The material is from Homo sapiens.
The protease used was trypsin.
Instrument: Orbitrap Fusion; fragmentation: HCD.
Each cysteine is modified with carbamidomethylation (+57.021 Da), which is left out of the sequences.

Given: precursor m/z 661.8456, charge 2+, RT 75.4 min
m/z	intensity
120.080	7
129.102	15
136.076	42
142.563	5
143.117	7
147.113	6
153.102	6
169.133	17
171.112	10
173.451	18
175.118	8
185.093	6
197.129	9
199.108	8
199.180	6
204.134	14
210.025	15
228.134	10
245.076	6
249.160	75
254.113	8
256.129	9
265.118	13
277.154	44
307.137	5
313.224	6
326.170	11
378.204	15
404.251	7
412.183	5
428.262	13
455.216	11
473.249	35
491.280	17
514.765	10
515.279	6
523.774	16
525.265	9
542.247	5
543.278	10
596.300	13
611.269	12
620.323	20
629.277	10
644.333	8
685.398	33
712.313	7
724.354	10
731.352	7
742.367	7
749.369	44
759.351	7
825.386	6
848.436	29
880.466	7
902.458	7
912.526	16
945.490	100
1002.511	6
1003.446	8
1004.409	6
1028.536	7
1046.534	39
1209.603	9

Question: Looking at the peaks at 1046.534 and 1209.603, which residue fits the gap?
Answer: Subtraction gives 163.069, which matches the residue mass of tyrosine (Y) (163.063).

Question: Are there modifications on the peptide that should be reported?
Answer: No, there is none to report.

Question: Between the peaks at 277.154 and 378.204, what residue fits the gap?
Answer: The gap equals 101.050 and corresponds to threonine (T), which has a residue mass of 101.048.

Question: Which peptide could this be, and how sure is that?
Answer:
- IYTPVEESSIGK	firm

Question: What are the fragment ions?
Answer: 129.10 y(1)-18, 136.08 Imm-Y, 143.12 internal IG-28, 147.11 y(1), 169.13 internal PV-28, 171.11 internal IG, 197.13 internal PV, 199.11 internal TP, 204.13 y(2), 249.16 a(2), 265.12 internal YT, 277.15 b(2), 326.17 internal PVE, 378.20 b(3), 404.25 y(4), 455.22 internal PVEE, 473.25 y(9)^2, 491.28 y(5), 514.77 y(10)-18^2, 523.77 y(10)^2, 542.25 internal PVEES, 596.30 y(11)-18^2, 620.32 y(6), 629.28 internal PVEESS, 731.35 y(7)-18, 749.37 y(7), 848.44 y(8), 945.49 y(9), 1028.54 y(10)-18, 1046.53 y(10), 1209.60 y(11)

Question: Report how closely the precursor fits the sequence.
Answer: The m/z should be 661.8456 in theory, so the error is +0.1 ppm.

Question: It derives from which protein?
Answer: Anaphase-promoting complex subunit 10 (ANAPC10, Q9UM13), residues 158 to 169.

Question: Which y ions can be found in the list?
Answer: y1, y2, y4, y5, y6, y7, y8, y9, y10 and y11.

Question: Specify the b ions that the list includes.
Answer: b2 and b3.